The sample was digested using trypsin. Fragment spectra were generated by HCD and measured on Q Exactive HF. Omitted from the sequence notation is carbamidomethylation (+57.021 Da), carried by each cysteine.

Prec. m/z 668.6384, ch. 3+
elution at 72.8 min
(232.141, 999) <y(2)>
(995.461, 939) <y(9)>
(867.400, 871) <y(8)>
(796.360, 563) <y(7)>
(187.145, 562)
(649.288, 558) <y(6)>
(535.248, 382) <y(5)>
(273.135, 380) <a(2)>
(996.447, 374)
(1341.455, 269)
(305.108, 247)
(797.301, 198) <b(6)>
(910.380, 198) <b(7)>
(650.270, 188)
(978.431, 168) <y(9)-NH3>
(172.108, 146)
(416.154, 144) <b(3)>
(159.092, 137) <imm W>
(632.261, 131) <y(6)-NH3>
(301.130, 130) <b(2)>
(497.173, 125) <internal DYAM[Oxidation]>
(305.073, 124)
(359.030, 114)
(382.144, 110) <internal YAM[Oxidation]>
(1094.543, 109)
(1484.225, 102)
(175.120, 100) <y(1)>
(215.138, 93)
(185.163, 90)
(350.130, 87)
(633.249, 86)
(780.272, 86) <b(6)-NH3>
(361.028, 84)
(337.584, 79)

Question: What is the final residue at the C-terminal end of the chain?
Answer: Arginine, i.e. R.

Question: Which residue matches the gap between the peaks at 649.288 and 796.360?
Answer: The peaks are 147.072 apart, matching phenylalanine (F) with residue mass 147.068.

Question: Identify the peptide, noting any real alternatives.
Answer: {"NWDYAM[Oxidation]LVQAFNSTDGR": "99%"}

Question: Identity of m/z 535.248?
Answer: Peak at m/z 535.248, assigned y(5): the last 5 residues (STDGR), charge 1+.

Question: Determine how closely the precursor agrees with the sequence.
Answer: Theoretical m/z = 668.6354, thus error = +4.5 ppm.